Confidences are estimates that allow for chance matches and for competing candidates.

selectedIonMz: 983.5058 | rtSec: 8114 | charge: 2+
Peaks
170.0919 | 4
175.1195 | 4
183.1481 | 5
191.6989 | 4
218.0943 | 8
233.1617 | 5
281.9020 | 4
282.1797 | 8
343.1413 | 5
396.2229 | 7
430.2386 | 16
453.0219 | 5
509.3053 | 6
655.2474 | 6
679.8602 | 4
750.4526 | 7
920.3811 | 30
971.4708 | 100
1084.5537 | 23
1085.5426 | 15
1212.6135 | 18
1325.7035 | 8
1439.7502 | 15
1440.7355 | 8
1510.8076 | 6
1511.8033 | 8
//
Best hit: NMPLANLQIPNC[Carbamidomethyl]GLPSAR (99%)
Elemental formula: C83H140N26O25S2; Share of listed intensity explained: 70%; Backbone bonds with an ion: 9 of 17; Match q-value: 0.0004; Protein's organism: Mus musculus; Precursor neutral mass: 1964.997 Da; Order not fixed by the main ion series: N1-P3, P10-L14, P15-A17
Identified fragments: 971.4708 -> y9 | 1084.5537 -> y10 | 1212.6135 -> y11 | 430.2386 -> y4 | 1439.7502 -> y13 | 1511.8033 -> y14 isotope | 1325.7035 -> y12 | 282.1797 -> internal-PLA | 218.0943 -> a2 | 396.2229 -> internal-PLAN | 1510.8076 -> y14 | 509.3053 -> internal-PLANL | 343.1413 -> b3 | 175.1195 -> y1

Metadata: The analysed material came from Mus musculus. Cleavage enzyme: trypsin. Note that the data were acquired on Q Exactive Plus with HCD fragmentation.